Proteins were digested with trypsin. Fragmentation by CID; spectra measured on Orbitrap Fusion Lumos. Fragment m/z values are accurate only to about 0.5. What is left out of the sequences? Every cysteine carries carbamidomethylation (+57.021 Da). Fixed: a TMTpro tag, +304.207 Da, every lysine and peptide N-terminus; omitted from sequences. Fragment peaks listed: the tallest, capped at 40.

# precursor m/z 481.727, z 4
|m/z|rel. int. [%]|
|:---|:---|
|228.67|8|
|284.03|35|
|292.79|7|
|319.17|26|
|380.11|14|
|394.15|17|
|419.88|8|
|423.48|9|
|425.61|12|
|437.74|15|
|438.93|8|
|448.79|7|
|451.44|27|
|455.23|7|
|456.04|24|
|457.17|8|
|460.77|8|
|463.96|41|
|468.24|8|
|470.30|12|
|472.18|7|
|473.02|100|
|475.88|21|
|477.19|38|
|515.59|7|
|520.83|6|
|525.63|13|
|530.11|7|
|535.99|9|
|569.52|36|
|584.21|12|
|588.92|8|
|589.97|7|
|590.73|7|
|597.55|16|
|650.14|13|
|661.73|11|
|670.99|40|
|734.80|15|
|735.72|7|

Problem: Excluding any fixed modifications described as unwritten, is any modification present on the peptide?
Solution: No reportable modification.

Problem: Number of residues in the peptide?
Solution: It contains 16 residues.

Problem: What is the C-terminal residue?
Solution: Arginine, symbol R.

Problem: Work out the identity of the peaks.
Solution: 670.99 b11 2+, 477.19 precursor-H2O 4+, 569.52 y10 2+, 319.17 y3, 456.04 y4, 394.15 b6 2+, 437.74 b7 2+, 734.80 b12 2+, 380.11 y10 3+, 650.14 b5, 525.63 y9 2+, 425.61 y11 3+, 584.21 y5, 661.73 b11-H2O 2+, 535.99 b13 3+, 457.17 y4 isotope, 228.67 y4 2+, 472.18 b8-H2O 2+, 292.79 y5 2+

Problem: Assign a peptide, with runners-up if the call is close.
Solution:
1. GSGSGHSSSYEQHGSR, 99%

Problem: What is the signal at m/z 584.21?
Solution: The m/z 584.21 peak is y5, meaning the last 5 residues (QHGSR), charge 1+.

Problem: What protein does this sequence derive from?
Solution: Hornerin (HRNR, Q86YZ3), residues 948 to 963.